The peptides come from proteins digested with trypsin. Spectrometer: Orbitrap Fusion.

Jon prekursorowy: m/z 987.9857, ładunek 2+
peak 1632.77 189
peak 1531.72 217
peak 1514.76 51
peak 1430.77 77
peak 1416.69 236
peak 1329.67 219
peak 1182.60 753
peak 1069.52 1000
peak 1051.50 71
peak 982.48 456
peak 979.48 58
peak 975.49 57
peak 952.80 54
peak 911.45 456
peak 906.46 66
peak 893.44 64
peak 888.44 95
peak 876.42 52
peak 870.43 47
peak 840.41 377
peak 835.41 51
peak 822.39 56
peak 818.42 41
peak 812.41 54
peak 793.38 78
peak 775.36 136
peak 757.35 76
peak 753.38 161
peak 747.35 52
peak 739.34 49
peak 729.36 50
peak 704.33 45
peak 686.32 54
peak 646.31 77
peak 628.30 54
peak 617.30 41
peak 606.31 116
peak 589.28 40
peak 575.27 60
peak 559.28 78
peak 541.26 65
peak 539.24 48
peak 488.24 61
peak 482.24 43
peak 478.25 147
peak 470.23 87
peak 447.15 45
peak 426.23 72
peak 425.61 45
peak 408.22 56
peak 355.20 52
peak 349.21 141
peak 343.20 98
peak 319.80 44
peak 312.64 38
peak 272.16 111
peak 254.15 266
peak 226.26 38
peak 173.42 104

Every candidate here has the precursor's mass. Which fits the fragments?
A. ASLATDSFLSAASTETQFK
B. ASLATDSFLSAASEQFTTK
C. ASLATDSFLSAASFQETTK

C fits best.

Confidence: 0.99
Peak annotations: 254.15 is b3-H2O | 272.16 is b3 | 343.20 is b4 | 349.21 is y3 | 426.23 is b5-H2O | 478.25 is y4 | 541.26 is b6-H2O | 559.28 is b6 | 589.28 is y5-NH3 | 606.31 is y5 | 628.30 is b7-H2O | 646.31 is b7 | 753.38 is y6 | 757.35 is y14-H2O 2+ | 775.36 is b8-H2O | 793.38 is b8 | 822.39 is y7-H2O | 840.41 is y7 | 888.44 is b9-H2O | 893.44 is y8-H2O | 906.46 is b9 | 911.45 is y8 | 979.48 is prec-NH3 2+ | 982.48 is y9 | 1051.50 is y10-H2O | 1069.52 is y10 | 1182.60 is y11 | 1329.67 is y12 | 1416.69 is y13 | 1531.72 is y14 | 1632.77 is y15